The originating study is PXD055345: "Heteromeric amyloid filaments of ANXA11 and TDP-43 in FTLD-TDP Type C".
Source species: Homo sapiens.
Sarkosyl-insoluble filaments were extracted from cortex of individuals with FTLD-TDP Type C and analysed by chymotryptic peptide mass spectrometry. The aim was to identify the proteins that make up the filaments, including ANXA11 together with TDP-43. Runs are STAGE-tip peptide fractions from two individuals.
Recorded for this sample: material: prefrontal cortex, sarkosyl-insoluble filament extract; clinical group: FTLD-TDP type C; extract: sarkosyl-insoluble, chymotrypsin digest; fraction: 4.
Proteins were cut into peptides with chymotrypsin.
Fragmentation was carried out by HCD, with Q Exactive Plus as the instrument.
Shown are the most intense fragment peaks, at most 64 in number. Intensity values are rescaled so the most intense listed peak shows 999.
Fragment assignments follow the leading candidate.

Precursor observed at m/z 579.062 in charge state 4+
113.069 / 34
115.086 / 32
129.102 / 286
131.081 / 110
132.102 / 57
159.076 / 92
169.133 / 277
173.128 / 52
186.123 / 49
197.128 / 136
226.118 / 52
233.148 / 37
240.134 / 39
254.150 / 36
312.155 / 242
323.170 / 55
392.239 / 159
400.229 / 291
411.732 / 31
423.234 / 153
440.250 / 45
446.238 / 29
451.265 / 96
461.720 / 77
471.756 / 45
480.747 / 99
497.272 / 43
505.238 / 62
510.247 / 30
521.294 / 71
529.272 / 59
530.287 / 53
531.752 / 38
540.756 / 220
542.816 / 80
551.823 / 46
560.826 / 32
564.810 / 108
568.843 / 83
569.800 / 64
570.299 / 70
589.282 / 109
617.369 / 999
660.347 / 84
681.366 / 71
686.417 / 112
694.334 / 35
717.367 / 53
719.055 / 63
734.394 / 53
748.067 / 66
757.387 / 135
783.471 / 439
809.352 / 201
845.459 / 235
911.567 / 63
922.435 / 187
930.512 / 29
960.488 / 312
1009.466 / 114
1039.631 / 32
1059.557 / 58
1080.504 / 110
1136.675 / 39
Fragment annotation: 131.081 = a2; 132.102 = y1; 159.076 = b2; 226.118 = PQ internal; 233.148 = y2; 254.150 = b3-18; 323.170 = PPQ internal; 392.239 = y7^2; 451.265 = PPQK internal; 531.752 = b10-18^2; 540.756 = b10^2; 568.843 = y10^2; 589.282 = b11^2; 617.369 = y11^2; 681.366 = y18^3; 686.417 = y6; 719.055 = y19^3; 748.067 = y20^3; 783.471 = y7; 911.567 = y8; 1039.631 = y9; 1080.504 = b10; 1136.675 = y10
Suggested sequence: ASLGDRLHDDPPQKPPRSITL
Posterior probability: 0.99
Formula: C100H165N31O32; Calculated monoisotopic mass: 2312.2237 Da; Cleavages seen: 11 of 20; From protein: Ankyrin repeat and sterile alpha motif domain-containing protein 1B (ANKS1B, Q7Z6G8); Protein positions: 941-961; Protein's organism: Homo sapiens; Precursor neutral mass: 2312.219 Da